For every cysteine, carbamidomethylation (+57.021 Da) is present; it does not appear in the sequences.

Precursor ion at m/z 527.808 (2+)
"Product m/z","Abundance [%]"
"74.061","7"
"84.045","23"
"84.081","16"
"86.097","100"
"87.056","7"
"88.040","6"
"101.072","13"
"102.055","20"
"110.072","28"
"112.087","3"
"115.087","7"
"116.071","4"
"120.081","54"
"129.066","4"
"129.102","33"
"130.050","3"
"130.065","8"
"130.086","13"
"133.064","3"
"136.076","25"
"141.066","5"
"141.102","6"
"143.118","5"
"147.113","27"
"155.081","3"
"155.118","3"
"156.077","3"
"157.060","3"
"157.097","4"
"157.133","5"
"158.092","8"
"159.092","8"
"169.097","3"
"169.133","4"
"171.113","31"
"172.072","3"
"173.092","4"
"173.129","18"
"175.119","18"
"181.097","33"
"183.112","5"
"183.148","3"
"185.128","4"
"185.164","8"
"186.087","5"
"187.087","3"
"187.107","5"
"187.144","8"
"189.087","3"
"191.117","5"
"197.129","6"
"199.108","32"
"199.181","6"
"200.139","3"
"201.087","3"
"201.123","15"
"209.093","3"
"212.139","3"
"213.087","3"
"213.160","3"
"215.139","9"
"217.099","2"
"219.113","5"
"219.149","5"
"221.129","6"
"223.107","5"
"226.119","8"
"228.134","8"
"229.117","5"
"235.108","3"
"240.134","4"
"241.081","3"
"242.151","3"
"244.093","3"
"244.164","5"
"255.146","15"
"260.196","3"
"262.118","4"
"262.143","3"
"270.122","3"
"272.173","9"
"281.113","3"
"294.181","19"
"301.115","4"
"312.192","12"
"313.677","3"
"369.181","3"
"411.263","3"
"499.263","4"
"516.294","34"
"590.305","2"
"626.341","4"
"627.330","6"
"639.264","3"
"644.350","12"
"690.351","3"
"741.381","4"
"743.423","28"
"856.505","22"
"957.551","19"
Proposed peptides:
- PTIVQPFPR | very strong
Molecular formula: C50H79N13O12
From protein: Neuroglian (sax-7, Q53U87)
Position in protein: 537-545
Species: Caenorhabditis elegans
Fragment matches: 74.061 is Imm-T, 84.045 is Imm-Q-NH3, 86.097 is Imm-L/I, 101.072 is Imm-Q, 112.087 is Imm-R-NH3, 120.081 is Imm-F, 158.092 is y1-NH3, 171.113 is a2, 175.119 is y1, 181.097 is b2-H2O, 185.164 is IV-CO internal, 187.144 is TI-CO internal, 197.129 is TI-H2O internal, 199.108 is b2, 200.139 is VQ-CO internal, 213.160 is IV internal, 215.139 is TI internal, 226.119 is QP internal, 228.134 is VQ internal, 255.146 is y2-NH3, 272.173 is y2, 294.181 is b3-H2O, 312.192 is b3, 411.263 is b4, 499.263 is y4-NH3, 516.294 is y4, 627.330 is y5-NH3, 644.350 is y5, 743.423 is y6, 856.505 is y7, 957.551 is y8

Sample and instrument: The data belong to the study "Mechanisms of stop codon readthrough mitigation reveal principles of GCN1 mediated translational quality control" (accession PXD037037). The study covers Caenorhabditis elegans and Homo sapiens. Proteolysis was carried out with trypsin. Note that the data were acquired on Q Exactive HF with HCD fragmentation.